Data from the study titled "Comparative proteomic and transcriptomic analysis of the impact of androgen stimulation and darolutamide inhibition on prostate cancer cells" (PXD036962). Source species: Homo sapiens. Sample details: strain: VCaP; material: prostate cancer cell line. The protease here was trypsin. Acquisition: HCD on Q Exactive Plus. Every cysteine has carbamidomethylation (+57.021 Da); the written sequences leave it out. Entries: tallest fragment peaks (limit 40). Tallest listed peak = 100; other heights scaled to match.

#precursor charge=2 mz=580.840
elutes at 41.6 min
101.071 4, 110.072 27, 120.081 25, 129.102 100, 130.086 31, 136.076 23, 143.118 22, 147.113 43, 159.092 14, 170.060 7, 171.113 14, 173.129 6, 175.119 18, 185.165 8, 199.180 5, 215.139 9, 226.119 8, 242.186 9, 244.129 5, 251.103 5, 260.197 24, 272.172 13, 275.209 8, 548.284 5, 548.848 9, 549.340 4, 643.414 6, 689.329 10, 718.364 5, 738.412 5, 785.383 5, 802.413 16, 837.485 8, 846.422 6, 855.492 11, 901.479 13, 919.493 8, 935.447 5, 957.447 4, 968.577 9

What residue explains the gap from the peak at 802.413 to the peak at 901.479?
They sit 99.066 apart, and that matches valine (V) (residue mass 99.068).

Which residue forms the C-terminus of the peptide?
K, lysine.

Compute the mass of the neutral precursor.
Applying (m/z − 1.00728) × 2 yields 1159.665 Da.

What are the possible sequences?
* KLEM[Oxidation]GNLVLK	0.99

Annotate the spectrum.
  129.102 y1-H2O
  130.086 y1-NH3
  147.113 y1
  242.186 b2
  260.197 y2
  643.414 y6
  689.329 b6
  738.412 b7-CH4SO
  785.383 b7-NH3
  802.413 b7
  837.485 b8-CH4SO
  855.492 y8-CH4SO
  901.479 b8
  919.493 y8
  968.577 y9-CH4SO

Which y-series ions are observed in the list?
y1, y2, y6 and y8.

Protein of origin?
Histone-lysine N-methyltransferase KMT5B (KMT5B, Q4FZB7), residues 469 to 478.

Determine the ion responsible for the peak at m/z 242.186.
Peak m/z 242.186 -> b2: the first 2 residues (KL), charge 1+.

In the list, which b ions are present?
b2, b6, b7 and b8.